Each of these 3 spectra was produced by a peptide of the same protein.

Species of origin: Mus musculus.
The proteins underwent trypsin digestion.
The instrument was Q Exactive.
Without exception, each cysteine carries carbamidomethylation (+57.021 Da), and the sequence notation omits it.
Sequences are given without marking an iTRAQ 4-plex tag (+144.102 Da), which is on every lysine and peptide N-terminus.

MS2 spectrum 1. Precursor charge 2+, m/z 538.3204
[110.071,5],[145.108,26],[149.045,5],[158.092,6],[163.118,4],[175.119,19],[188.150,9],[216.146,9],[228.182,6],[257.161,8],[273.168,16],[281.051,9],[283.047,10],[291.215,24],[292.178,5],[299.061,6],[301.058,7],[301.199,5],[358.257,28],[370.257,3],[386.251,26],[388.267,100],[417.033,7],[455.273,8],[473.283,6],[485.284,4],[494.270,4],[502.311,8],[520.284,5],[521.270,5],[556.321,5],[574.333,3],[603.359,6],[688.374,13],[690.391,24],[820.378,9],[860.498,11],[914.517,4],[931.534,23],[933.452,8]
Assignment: AGISTNPK, 99%
Interpreted peaks: 388.267 -> y2 | 358.257 -> a3 | 145.108 -> tag ion | 386.251 -> b3 | 690.391 -> y5 | 291.215 -> y1 | 273.168 -> b2 | 688.374 -> b6 | 860.498 -> y7 | 188.150 -> a1 | 216.146 -> b1 | 502.311 -> y3 | 455.273 -> b4-18 | 473.283 -> b4 | 603.359 -> y4 | 556.321 -> b5-18 | 485.284 -> y3-17 | 574.333 -> b5 | 370.257 -> y2-18

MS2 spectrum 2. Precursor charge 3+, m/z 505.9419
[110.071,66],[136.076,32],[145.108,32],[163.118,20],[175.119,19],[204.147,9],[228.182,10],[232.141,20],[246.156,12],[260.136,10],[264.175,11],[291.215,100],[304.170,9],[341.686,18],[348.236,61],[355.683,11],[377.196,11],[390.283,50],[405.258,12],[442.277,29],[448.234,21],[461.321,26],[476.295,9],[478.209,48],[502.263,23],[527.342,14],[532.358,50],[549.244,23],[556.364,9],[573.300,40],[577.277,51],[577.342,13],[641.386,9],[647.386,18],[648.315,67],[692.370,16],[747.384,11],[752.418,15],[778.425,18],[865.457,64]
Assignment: TMAEAVQNHVK, 99%
Interpreted peaks: 291.215 -> y1 | 648.315 -> b5 | 110.071 -> H immonium | 577.277 -> b4 | 390.283 -> y2 | 145.108 -> tag ion | 448.234 -> b3 | 752.418 -> y5-17 | 527.342 -> y3 | 246.156 -> b1 | 747.384 -> b6 | 264.175 -> y3(2+) | 377.196 -> b2 | 641.386 -> y4

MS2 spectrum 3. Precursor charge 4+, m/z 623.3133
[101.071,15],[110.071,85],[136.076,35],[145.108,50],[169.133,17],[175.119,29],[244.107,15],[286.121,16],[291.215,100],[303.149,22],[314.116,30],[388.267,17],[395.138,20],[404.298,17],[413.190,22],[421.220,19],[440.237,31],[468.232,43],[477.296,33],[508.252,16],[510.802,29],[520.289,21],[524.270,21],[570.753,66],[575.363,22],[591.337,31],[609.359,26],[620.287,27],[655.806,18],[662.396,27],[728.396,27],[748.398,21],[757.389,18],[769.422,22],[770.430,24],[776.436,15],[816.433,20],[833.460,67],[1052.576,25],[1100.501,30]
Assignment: DAHHYGWEVAQPVQHNWK, 99%
Interpreted peaks: 291.215 -> y1 | 110.071 -> H immonium | 570.753 -> b8(2+) | 145.108 -> tag ion | 468.232 -> b3 | 136.076 -> Y immonium | 477.296 -> y2 | 591.337 -> y3 | 440.237 -> a3 | 620.287 -> b9(2+) | 728.396 -> y4 | 1052.576 -> y7 | 303.149 -> b4(2+) | 413.190 -> b6(2+) | 655.806 -> b10(2+) | 101.071 -> Q immonium | 244.107 -> internal-GW

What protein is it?
Thioredoxin reductase 2, mitochondrial (Txnrd2, Q9JLT4).

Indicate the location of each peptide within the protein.
DAHHYGWEVAQPVQHNWK (109-126), TMAEAVQNHVK (127-137), AGISTNPK (330-337).

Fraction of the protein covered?
Covered residues: 37/524 (7%).